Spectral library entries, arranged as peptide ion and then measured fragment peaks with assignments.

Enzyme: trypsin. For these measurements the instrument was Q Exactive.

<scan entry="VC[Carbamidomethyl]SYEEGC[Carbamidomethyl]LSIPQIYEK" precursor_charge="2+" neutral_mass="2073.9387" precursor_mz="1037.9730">
<peak_mz>777.415 1385.635 439.218 1485.699 1307.667 977.530 226.119 339.203 1173.552 552.302 890.497 1436.701 1616.731 631.308 1717.793 260.107 1090.612 391.198 502.266 200.140 1258.546 245.128 329.128 256.129 1686.780 312.192 720.378 1368.620 276.155 540.176 393.123 1484.684 294.182 147.113 1544.899 293.113 347.138 996.524 514.305 217.134 258.145 833.461 1830.866 474.272 1615.752 411.134 441.250 228.135 1565.742 223.108 542.302 742.376 1250.647 1102.515 251.103 459.261 443.233 759.406 332.164 265.119 661.376 506.247 859.400 1545.147 238.118 649.323 183.149 590.299 243.081 458.135 233.095 983.373 328.169 380.145 1830.848 232.112 169.097 1257.536 386.259 760.400 415.238 689.366 603.316 1815.832 482.205 329.092 400.166 240.134 669.220 1239.522</peak_mz>
<rel>100 49 14 14 13 13 12 12 10 10 8 8 7 7 6 6 6 6 5 5 5 5 4 4 4 4 4 4 4 4 4 4 4 4 4 4 3 3 3 3 3 3 3 3 3 3 3 3 3 3 3 3 2 2 2 2 2 2 2 2 2 2 2 2 2 2 2 2 2 2 2 2 2 2 2 1 1 1 1 1 1 1 1 1 1 1 1 1 1 1</rel>
<annotation>"y6" "" "y3" "" "y11" "y8" "int. PQ" "int. IPQ" "" "y4" "y7" "y12" "" "int. PQIYE" "" "b2" "y9" "" "int. PQIY" "" "" "" "b3-H2O" "" "" "" "" "" "y2" "int. C[Carbamidomethyl]SYE" "int. C[Carbamidomethyl]SY-H2O" "" "" "y1" "" "int. YE" "b3" "" "" "" "y2-H2O" "" "" "" "" "int. C[Carbamidomethyl]SY" "" "" "y13" "int. SY-CO" "" "" "y10" "" "int. SY" "" "" "y6-H2O" "" "int. YE-CO" "" "" "" "" "" "" "" "" "" "" "" "" "" "int. SYE" "" "a2" "" "" "" "" "" "" "" "y15" "" "" "" "" "" ""</annotation>
</scan>
Certainty: very strong, 99%

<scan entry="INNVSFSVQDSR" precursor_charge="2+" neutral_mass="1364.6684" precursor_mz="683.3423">
<peak_mz>925.438 838.406 262.151 691.337 1138.551 228.134 342.177 1024.506 229.093 1263.556 505.236 379.197 604.305 186.124 1252.592 908.418 136.076 907.425 129.103 175.119 328.161 211.108 413.251 183.113 325.150 1121.525 377.178 199.317 396.223 214.119 200.139 488.211 441.246 311.136 212.067 1088.492 136.062 297.156 380.157 110.071 120.081 141.102 147.113 169.097 880.450 283.140 1235.564 249.160 187.144 743.394 304.129</peak_mz>
<rel>100 26 23 22 21 20 19 17 7 6 5 5 5 5 5 4 4 4 4 4 3 3 3 3 3 3 3 2 2 2 2 2 2 2 2 1 1 1 1 1 1 1 1 1 1 1 1 1 1 1 1</rel>
<annotation>"y8" "y7" "y2" "y6" "y10" "b2" "b3" "y9" "int. NN" "" "y4" "" "y5" "int. NV-CO" "y11" "y8-NH3" "" "y8-H2O" "" "y1" "int. NNV" "b2-NH3" "a4" "" "b3-NH3" "y10-NH3" "y3" "" "" "int. NV" "a2" "y4-NH3" "b4" "" "" "" "" "" "" "" "imm(F)" "" "" "" "" "" "y11-NH3" "" "" "" ""</annotation>
</scan>
Certainty: very strong, 99%